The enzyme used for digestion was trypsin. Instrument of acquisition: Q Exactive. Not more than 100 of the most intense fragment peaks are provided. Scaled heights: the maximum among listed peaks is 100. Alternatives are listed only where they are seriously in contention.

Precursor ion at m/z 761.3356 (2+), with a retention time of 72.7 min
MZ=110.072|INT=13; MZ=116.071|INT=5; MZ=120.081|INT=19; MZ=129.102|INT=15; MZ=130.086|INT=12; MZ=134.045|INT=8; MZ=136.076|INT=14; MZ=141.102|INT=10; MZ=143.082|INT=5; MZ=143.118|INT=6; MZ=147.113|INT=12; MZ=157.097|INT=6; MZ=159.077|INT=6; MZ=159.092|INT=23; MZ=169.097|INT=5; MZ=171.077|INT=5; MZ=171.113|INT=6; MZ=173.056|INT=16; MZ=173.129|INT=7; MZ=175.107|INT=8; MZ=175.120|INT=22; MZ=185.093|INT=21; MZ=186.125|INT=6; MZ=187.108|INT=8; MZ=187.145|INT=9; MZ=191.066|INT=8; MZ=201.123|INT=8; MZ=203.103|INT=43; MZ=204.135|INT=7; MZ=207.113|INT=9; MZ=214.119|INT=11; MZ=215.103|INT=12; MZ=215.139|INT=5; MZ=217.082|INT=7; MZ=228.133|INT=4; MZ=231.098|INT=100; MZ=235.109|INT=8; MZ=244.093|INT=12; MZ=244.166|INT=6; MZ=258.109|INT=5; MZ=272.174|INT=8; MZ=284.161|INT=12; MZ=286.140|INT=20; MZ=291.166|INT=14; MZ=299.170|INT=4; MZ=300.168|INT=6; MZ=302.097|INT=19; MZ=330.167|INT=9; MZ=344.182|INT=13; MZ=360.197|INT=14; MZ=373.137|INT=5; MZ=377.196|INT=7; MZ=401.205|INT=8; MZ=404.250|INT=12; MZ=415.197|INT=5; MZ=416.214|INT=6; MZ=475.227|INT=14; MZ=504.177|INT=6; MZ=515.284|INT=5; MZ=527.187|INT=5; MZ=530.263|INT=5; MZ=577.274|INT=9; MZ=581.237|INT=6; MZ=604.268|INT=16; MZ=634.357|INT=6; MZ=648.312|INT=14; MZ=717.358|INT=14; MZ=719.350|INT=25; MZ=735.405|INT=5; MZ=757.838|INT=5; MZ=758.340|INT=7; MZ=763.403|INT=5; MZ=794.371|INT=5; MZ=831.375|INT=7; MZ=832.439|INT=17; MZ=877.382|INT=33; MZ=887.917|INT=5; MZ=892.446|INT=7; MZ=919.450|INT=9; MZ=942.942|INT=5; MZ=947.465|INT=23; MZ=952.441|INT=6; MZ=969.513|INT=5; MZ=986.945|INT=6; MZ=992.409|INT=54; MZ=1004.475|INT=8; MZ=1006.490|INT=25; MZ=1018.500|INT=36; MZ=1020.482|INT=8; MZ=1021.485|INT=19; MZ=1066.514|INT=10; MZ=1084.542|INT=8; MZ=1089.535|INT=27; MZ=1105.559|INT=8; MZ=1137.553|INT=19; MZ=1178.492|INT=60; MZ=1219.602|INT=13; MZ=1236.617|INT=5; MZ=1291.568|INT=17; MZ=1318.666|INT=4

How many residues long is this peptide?
Length: 15 residues.

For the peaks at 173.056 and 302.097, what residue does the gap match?
Spacing 129.041 -> glutamate (E), residue mass 129.043.

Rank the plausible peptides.
1. GDEMAADLAAAEAMR - secure, 99%

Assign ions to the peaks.
175.12: y_1+
377.20: y_3+
577.27: y_5+
648.31: y_6+
719.35: y_7+
832.44: y_8+
947.47: y_9+
1018.50: y_10+
1089.54: y_11+
173.06: b_2+
302.10: b_3+
504.18: b_5+

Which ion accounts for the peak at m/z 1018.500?
The ion observed at m/z 1018.500 is y_10+. It represents the last 10 residues (ADLAAAEAMR), charge 1+.

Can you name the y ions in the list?
y1, y3, y5, y6, y7, y8, y9, y10 and y11.